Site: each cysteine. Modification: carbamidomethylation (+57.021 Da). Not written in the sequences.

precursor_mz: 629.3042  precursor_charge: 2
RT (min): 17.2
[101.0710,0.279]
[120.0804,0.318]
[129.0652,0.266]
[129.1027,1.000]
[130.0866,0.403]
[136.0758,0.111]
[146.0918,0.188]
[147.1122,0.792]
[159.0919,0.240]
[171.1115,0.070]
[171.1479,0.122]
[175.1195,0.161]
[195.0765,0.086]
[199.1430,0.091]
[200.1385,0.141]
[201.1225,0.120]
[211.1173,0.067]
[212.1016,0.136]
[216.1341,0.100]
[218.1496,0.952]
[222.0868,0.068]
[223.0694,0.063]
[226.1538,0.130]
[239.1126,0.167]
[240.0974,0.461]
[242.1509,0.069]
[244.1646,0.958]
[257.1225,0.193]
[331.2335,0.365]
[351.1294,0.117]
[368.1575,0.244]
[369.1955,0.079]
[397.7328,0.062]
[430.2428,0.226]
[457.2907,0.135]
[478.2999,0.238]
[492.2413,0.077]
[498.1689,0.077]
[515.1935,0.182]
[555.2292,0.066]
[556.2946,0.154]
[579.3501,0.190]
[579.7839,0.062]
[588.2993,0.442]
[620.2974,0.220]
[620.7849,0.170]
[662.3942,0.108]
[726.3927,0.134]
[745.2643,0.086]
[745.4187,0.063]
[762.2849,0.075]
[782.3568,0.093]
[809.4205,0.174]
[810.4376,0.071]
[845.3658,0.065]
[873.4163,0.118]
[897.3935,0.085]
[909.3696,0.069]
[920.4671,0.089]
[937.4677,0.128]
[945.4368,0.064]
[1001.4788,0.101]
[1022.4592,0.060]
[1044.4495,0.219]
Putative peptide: QQQM[Oxidation]M[Oxidation]TFLAK (0.99)
Mods: oxidation on M4 and oxidation on M5 | Mass error: +3.6 ppm | Explained intensity: 57% | Bonds covered: 8 of 9 | Observed mass: 1256.594 Da | Residues the ladder does not order: none
Fragment ions:
- 129.1027: y1-H2O
- 218.1496: y2
- 147.1122: y1
- 240.0974: b2-NH3
- 130.0866: y1-NH3
- 331.2335: y3
- 120.0804: immonium F
- 101.0710: a1
- 368.1575: b3-NH3
- 478.2999: y4
- 620.2974: prec-H2O++
- 257.1225: b2
- 579.3501: y5
- 515.1935: b4-NH3
- 809.4205: y7-CH4SO
- 620.7849: prec-NH3++
- 239.1126: b2-H2O
- 200.1385: y2-H2O
- 726.3927: y6
- 201.1225: y2-NH3
- 873.4163: y7
- 1001.4788: y8
- 492.2413: y8-H2O++
- 762.2849: b6-H2O
- 909.3696: b7-H2O
- 1022.4592: b8-H2O

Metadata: The material is from Arabidopsis thaliana. Sample details: strain: Col-0; material: seedling nuclei; time: 15-day-old seedlings; medium: MS medium with 1% sucrose; extract: nuclear protein extract. The digestion used trypsin. For these measurements the instrument was Q Exactive Plus.